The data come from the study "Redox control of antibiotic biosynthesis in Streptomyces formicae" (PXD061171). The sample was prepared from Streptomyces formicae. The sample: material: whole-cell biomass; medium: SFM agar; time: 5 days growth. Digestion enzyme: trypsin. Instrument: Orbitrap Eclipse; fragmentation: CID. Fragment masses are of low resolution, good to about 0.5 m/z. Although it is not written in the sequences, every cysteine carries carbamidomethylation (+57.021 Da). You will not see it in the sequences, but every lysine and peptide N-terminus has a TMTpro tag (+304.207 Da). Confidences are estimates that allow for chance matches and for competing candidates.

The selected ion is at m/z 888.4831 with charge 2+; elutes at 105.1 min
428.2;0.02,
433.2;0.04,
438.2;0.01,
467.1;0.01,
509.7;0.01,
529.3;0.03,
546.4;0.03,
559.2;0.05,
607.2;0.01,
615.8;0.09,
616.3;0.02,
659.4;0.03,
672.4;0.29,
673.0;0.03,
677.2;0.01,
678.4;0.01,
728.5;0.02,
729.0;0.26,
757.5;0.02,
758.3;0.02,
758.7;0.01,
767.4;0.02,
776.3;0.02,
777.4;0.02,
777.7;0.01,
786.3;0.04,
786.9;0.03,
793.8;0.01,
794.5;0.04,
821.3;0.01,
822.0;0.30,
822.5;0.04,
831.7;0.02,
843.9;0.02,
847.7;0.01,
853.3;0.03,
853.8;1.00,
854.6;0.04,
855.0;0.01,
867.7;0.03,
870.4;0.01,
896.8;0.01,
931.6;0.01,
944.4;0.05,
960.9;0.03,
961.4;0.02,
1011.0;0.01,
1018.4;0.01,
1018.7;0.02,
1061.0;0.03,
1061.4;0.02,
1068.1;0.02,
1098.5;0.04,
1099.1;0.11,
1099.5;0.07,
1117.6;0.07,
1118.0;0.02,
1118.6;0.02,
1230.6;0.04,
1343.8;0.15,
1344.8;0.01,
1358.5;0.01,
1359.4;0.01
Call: GAEIDEVVLILDAD [very likely, 85%]
Mods: only the fixed ones
Formula: C72[13C]7H131N15[15N]2O28
Intensity explained: 13%
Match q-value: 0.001
Protein: Acetyltransferase (KY5_1792, A0A291Q4V0)
Residues: 145-158
Taxon: Streptomyces formicae
Measured neutral mass: 1774.952 Da
Order not shown by the fragments: G1-V8, L11-D14
Explained peaks: 433.2 = y4+, 529.3 = y5-NH3+, 546.4 = y5+, 659.4 = y6+, 1099.5 = b8-H2O+, 1117.6 = b8+, 1230.6 = b9+, 1343.8 = b10+ or y12+